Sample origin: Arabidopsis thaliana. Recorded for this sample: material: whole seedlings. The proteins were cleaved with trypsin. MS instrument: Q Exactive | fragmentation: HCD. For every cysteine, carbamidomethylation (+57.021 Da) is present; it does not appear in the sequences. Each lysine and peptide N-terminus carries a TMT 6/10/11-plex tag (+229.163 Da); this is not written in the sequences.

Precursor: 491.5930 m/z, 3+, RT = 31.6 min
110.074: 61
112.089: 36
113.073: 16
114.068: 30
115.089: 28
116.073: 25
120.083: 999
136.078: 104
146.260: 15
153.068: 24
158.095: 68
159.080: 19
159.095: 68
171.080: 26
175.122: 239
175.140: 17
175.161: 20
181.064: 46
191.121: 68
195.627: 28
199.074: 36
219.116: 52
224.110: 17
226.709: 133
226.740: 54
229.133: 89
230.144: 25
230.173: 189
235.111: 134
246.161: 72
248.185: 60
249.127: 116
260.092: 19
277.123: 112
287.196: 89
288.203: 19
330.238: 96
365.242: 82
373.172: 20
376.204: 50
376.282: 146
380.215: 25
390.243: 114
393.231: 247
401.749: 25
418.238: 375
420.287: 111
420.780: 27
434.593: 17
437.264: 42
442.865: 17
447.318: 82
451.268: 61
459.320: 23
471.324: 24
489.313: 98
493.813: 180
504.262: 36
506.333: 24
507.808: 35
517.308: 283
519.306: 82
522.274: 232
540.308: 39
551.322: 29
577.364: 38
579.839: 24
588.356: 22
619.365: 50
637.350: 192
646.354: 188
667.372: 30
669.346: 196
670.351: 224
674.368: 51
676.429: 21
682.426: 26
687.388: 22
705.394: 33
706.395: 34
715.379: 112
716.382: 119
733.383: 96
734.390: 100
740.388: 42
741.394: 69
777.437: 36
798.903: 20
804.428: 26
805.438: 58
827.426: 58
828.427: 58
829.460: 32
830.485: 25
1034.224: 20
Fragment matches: 175.122 [y1 +R], 246.161 [y2 +A], 393.231 [y3 +F], 522.274 [y4 +E], 669.346 [y5 +F], 740.388 [y6 +A], 287.196 [b1 +G], 418.238 [b2 +M], 517.308 [b3 +V], 646.354 [b4 +E], 733.383 [b5 +S], 804.428 [b6 +A], 158.095 [y1-NH3], 229.133 [y2-NH3], 376.204 [y3-NH3], 504.262 [y4-H2O], 715.379 [b5-H2O], 390.243 [a2], 489.313 [a3], 705.394 [a5], 159.080 [int SA], 191.121 [int AF-CO], 219.116 [int AF], 249.127 [int FE-CO], 277.123 [int FE], 112.089 [imm. R-NH3], 120.083 [imm. F], 230.173 [cleaved tag], 288.203 [b1 M+1]
Interpretation: GMVESAFEFAR - almost certain
PTMs: only the fixed ones; Elemental formula: C63[13C]4H102N15[15N]O19S; Calculated mass: 1471.7332 Da; Precursor error: +16.2 ppm; Cleavages seen: 10 of 10; Observed mass: 1471.757 Da; Residues whose order the peaks leave open: none